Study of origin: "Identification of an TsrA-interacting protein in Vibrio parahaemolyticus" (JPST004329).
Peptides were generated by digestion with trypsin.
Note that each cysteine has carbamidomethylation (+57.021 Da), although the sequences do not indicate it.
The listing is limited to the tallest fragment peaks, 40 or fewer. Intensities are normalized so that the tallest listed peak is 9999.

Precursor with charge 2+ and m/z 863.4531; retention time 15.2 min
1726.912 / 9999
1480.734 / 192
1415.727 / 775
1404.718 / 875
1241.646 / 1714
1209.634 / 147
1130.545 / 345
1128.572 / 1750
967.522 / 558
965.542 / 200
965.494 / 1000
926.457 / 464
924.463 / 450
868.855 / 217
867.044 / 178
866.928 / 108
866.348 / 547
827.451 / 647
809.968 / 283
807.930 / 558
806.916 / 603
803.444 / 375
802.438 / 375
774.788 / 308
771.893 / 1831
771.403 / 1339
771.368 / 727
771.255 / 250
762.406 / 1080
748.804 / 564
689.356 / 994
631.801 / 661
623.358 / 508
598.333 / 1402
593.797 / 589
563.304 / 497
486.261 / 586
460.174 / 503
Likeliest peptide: IAHYIYYLATDNIR
Reliability: 99%
Molecular formula: C81H120N20O22
Backbone bonds with an ion: 9 of 13
Order not shown by the fragments: A9-T10, D11-R14
Identified fragments: b5 (598.333), y6 (689.356), y12²⁺ (771.403), y7 (802.438), y7+i (803.444), y13²⁺ (806.916), b7 (924.463), y8 (965.494), y9 (1128.572), b10 (1209.634), y10 (1241.646), y11 (1404.718)